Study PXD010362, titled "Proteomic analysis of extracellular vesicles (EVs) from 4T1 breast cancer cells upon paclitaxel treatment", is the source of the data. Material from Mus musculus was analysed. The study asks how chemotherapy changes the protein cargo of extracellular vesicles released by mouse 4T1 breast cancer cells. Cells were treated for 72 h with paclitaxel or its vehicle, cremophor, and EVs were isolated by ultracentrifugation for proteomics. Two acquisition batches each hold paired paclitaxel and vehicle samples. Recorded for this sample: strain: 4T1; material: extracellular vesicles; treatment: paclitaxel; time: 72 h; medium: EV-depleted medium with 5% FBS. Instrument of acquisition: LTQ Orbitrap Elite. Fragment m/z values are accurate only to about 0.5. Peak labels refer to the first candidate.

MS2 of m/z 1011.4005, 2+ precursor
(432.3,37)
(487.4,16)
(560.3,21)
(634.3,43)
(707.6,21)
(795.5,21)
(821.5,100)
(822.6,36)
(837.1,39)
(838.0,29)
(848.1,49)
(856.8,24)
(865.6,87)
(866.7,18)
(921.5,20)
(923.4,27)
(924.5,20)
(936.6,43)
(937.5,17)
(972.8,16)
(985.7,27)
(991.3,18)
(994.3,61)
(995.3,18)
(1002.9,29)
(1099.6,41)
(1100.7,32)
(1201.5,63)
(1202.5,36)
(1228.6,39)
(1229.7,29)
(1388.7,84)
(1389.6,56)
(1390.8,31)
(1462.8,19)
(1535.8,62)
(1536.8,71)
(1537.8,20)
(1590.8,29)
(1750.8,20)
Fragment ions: 821.5 (y6+) | 865.6 (y13++) | 1388.7 (y10+) | 1536.8 (y11+ isotope) | 1201.5 (b9+) | 1535.8 (y11+) | 1389.6 (y10+ isotope) | 634.3 (b5+) | 936.6 (y7+) | 1099.6 (y8+) | 1228.6 (y9+) | 837.1 (y12++) | 432.3 (y3+) | 822.6 (y6+ isotope) | 1202.5 (b9+ isotope) | 1100.7 (y8+ isotope) | 1590.8 (b12+) | 1229.7 (y9+ isotope) | 923.4 (b7+) | 560.3 (y4+) | 707.6 (y5+) | 924.5 (b7+ isotope) | 1750.8 (b13+) | 1462.8 (b11+) | 937.5 (y7+ isotope) | 487.4 (b4+)
Possible identities:
* YEGHFC[+57.0215]EYDNFQC[+57.0215]PR 99%
Modified residues: carbamidomethylation on C6 and carbamidomethylation on C13; Molecular formula: C88H116N24O28S2; Calculated monoisotopic mass: 2020.7832 Da; Precursor error: +1.6 ppm; Bond coverage: 12 of 14; Taxon: Mus musculus